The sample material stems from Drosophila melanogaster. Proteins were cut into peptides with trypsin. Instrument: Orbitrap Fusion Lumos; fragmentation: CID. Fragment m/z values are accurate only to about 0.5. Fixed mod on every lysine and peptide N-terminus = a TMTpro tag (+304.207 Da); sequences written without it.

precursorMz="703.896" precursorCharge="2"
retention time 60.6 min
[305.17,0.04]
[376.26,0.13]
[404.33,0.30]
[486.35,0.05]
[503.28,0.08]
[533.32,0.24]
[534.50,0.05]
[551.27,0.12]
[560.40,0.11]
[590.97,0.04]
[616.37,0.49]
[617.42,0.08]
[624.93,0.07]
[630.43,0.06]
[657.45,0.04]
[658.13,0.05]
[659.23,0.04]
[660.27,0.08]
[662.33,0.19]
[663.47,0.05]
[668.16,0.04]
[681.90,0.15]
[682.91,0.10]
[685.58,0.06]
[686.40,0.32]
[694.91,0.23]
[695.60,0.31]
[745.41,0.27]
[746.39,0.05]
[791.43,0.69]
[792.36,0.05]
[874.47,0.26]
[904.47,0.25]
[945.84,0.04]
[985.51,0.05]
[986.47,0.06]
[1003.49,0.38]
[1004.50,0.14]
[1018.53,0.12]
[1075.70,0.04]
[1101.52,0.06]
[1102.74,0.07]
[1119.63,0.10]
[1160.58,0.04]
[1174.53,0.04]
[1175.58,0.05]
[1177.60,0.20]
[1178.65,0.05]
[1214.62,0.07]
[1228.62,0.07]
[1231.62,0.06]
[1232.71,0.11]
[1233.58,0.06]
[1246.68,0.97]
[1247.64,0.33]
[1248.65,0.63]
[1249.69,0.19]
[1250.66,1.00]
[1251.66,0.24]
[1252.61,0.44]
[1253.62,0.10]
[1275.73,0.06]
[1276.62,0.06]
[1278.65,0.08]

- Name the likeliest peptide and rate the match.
  * VEEEINTLR, probability 0.99

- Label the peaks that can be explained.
  a1	376.26
b1	404.33
y4-NH3	486.35
y4	503.28
b2	533.32
b2 M+1	534.50
y5	616.37
y5 M+1	617.42
b3	662.33
b3 M+1	663.47
parent-H2O++	694.91
y6	745.41
y6 M+1	746.39
b4	791.43
b4 M+1	792.36
y7	874.47
b5	904.47
y8-H2O	985.51
y8-NH3	986.47
y8	1003.49
y8 M+1	1004.50
b6	1018.53
b7-H2O	1101.52
b7	1119.63
b8-H2O	1214.62
b8	1232.71
b8 M+1	1233.58

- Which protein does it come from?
  Uncharacterized protein, isoform O (BcDNA:RH27395, A0A0B4K897), residues 197 to 205; number of other genes with the same peptide: 3.

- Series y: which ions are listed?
  y4, y5, y6, y7 and y8.

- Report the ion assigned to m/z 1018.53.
  m/z 1018.53 represents b6, namely the first 6 residues (VEEEIN), charge 1+.